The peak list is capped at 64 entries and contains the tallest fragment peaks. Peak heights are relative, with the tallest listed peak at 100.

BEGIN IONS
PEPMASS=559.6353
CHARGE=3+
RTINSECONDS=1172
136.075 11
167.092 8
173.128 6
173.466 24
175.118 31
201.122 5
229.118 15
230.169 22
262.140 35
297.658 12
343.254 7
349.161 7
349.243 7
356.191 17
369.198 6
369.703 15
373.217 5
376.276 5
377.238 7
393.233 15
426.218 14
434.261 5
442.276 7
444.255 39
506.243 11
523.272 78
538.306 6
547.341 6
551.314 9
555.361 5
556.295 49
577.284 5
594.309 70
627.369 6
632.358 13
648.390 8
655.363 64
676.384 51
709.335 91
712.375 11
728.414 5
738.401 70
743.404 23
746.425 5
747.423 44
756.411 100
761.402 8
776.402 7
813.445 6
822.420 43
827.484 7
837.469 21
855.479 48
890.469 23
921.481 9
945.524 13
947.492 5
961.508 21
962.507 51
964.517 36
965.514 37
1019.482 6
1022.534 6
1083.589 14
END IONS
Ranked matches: {"[TMT6plex]-YYVTVIDAPGH[Carbamidomethyl]R": 0.90}
Formula: C74[13C]4H118N19[15N]O21
Mass error: -2.6 ppm
Explained intensity: 62%
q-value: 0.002
Order taken from the database: none
Fragment annotation:
imm(Y) 136.075
internal-VT-CO 173.128
y1 175.118
internal-VT 201.122
internal-ID 229.118
cleaved tag 230.169
y4^2+ 262.140
y5^2+ 297.658
internal-PGH[Carbamidomethyl] 349.161
y2 369.198
b1 393.233
y3 426.218
y4-NH3 506.243
y4 523.272
b2 556.295
y5-NH3 577.284
y5 594.309
a3 627.369
b3 655.363
y6 709.335
a4 728.414
b4-H2O 738.401
b4 756.411
y7 822.420
a5 827.484
b5-H2O 837.469
b5 855.479
y8 921.481
y9 1022.534
b7 1083.589

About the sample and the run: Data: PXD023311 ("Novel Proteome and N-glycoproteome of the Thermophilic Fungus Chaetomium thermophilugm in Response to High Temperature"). Sample species: Thermochaetoides thermophila. Sample conditions: strain: CGMCC 3.17990; material: mycelium; medium: CCM medium; time: 3 days growth; temperature: 30, 50 and 55 °C mixed in one TMT set; fraction: 11. Digestion was done with trypsin. Instrument = Q Exactive Plus; fragmentation = HCD.